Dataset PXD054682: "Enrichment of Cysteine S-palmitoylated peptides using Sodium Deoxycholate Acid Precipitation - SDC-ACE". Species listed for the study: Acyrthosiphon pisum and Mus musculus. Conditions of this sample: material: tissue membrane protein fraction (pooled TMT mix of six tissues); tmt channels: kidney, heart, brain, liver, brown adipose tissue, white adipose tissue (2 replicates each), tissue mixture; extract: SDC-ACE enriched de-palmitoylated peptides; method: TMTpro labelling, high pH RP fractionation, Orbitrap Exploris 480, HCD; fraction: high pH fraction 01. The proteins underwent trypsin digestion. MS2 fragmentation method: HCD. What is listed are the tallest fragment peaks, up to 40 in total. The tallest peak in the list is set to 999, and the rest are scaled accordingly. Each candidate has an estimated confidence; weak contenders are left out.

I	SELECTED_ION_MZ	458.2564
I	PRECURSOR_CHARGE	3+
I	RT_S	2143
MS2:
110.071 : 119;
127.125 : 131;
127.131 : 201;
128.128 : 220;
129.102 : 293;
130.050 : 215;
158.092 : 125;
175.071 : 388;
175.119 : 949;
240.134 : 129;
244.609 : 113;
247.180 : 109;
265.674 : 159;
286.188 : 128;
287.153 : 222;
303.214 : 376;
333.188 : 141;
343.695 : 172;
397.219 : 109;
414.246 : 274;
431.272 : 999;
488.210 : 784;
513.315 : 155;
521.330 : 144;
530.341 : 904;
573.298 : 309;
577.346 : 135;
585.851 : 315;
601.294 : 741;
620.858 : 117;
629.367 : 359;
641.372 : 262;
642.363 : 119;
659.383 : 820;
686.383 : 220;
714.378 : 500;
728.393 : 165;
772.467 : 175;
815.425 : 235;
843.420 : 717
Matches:
1) DSERLLEVQKR | firm, 99%
PTMs: none | Formula: C57H101N19O20 | Calculated mass: 1371.7470 Da | Matched intensity: 81% | Cleavages seen: 10 of 10 | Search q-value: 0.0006 | Species: Mus musculus
Fragment matches:
* 175.12 = y1
* 303.21 = y2
* 431.27 = y3
* 530.34 = y4
* 265.67 = y4²⁺
* 659.38 = y5
* 772.47 = y6
* 521.33 = y8²⁺
* 585.85 = y9²⁺
* 629.37 = y10²⁺
* 488.21 = b4
* 244.61 = b4²⁺
* 601.29 = b5
* 714.38 = b6
* 843.42 = b7
* 158.09 = y1-NH3
* 286.19 = y2-NH3
* 414.25 = y3-NH3
* 513.32 = y4-NH3
* 641.37 = y5-H2O
* 642.36 = y5-NH3
* 620.86 = y10-NH3²⁺
* 175.07 = a2
* 573.30 = a5
* 686.38 = a6
* 815.43 = a7